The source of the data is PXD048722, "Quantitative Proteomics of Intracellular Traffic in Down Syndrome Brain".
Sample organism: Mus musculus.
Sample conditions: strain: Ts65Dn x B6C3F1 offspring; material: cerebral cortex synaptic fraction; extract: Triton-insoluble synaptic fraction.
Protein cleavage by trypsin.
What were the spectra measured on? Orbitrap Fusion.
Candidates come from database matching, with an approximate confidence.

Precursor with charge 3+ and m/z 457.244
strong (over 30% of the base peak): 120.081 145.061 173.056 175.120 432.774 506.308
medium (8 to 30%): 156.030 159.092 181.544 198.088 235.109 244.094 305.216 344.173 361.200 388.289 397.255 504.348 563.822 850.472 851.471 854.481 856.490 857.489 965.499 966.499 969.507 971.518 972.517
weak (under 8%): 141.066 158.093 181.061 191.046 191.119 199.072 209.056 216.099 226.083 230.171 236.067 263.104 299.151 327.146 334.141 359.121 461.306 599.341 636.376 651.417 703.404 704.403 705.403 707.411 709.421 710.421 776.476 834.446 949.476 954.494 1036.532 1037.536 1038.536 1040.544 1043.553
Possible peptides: {"DGADFAK[TMTpro]WR": "firm"}
Mods: a TMTpro tag on K7
Chemical formula: C56[13C]7H93N15[15N]2O17
Share of listed intensity explained: 61%
Bonds covered: 7 of 8
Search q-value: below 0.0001
Order not fixed by the main ion series: D1-G2
Peaks accounted for:
* 173.06 = b2
* 145.06 = a2
* 175.12 = y1
* 120.08 = immonium F
* 506.31 = y5^2
* 432.77 = y4^2
* 563.82 = y6^2
* 235.11 = internal DF-CO
* 361.20 = y2
* 244.09 = b3
* 305.22 = cleaved tag
* 159.09 = immonium W
* 397.26 = y3^2
* 504.35 = internal AK[TMTpro]
* 344.17 = y2-NH3
* 263.10 = internal DF
* 158.09 = y1-NH3
* 599.34 = y7^2
* 226.08 = b3-H2O
* 334.14 = internal ADF
* 651.42 = internal FAK[TMTpro]
* 216.10 = a3
* 776.48 = y3-NH3
* 359.12 = b4